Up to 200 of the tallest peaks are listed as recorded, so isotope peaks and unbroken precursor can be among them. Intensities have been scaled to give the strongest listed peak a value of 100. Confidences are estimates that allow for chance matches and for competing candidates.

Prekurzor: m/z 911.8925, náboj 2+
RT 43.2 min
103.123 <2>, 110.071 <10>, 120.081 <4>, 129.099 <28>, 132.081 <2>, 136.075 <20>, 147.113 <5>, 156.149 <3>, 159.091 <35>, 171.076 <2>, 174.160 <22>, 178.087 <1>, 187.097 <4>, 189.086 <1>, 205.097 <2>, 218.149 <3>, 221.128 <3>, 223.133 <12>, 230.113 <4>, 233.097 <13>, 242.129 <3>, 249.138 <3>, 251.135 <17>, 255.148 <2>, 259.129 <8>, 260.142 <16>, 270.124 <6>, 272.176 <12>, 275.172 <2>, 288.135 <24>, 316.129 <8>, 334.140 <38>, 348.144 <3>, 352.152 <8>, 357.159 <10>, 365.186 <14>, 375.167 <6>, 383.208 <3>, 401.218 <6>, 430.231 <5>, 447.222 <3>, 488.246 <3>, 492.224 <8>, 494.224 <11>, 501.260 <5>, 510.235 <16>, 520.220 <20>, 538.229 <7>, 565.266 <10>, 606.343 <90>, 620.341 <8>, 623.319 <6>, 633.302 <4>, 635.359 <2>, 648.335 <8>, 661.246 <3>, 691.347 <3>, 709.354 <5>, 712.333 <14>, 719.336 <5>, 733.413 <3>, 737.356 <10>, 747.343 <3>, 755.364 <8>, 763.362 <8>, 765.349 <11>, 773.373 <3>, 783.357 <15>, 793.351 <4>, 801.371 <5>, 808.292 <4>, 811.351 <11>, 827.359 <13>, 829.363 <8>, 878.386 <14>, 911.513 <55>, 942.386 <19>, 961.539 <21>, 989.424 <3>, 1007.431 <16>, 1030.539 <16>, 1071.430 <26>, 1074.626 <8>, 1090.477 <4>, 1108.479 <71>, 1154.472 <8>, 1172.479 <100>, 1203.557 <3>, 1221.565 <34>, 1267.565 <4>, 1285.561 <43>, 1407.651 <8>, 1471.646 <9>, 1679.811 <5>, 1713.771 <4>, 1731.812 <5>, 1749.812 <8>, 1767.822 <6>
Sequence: YSTWITEDDFAEM[+15.9949]AK
Estimated confidence: high
Runners-up: nothing close
Molecular formula: C81H115N17O29S
Explained intensity: 51%
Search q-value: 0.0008
Measured neutral mass: 1821.770 Da
Stretches of unproven order: Y1-T3
Assigned peaks: 147.113 is y1+, 218.149 is y2+, 365.186 is y3+, 494.224 is y4+, 565.266 is y5+, 712.333 is y6+, 827.359 is y7+, 942.386 is y8+, 1071.430 is y9+, 1172.479 is y10+, 1285.561 is y11+, 1471.646 is y12+, 352.152 is b3+, 538.229 is b4+, 430.231 is y4-CH4SO+, 648.335 is y6-CH4SO+, 763.362 is y7-CH4SO+, 878.386 is y8-CH4SO+, 1007.431 is y9-CH4SO+, 1108.479 is y10-CH4SO+, 1154.472 is y10-H2O+, 1221.565 is y11-CH4SO+, 1407.651 is y12-CH4SO+, 334.140 is b3-H2O+, 520.220 is b4-H2O+, 633.302 is b5-H2O+, 510.235 is a4+, 375.167 is int(STW), 383.208 is int(TWI-H2O), 401.218 is int(TWI), 120.081 is imm F, 136.075 is imm Y, 159.091 is imm W

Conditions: The enzyme used for digestion was trypsin.